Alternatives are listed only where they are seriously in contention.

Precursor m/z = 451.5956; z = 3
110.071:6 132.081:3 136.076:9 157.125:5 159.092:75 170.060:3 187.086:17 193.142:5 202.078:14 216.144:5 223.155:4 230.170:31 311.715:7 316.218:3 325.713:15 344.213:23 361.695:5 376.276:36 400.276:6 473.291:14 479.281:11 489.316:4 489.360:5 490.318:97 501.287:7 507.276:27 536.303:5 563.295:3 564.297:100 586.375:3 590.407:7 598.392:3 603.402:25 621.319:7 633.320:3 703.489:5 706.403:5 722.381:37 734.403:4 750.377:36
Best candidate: (tmt)-NYGWLNK(tmt), very high, 99%
PTMs: a TMT 6/10/11-plex tag on the N-terminus and a TMT 6/10/11-plex tag on K7; Elemental formula: C58[13C]8H99N13[15N]2O15; Calculated mass: 1351.7654 Da; Precursor mass error: -0.3 ppm; Bond coverage: 6 of 6; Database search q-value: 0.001; Source protein: S9 family peptidase (EU348_09810, A0A411DM74)
Fragment ions:
136.076 Imm-Y
159.092 Imm-W
230.170 cleaved tag
316.218 a1
344.213 b1
376.276 y1
473.291 y2-NH3
479.281 a2
490.318 y2
507.276 b2
536.303 a3
564.297 b3
586.375 y3-NH3
603.402 y3
722.381 a4
750.377 b4

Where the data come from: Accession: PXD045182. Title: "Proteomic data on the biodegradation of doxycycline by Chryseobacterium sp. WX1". The sample was obtained from Chryseobacterium sp. P567. Sample details: strain: WX1; material: cells; time: 24 h; medium: doxycycline degradation medium. The protein sample was treated with trypsin for digestion. These are HCD spectra acquired on Orbitrap Exploris 480.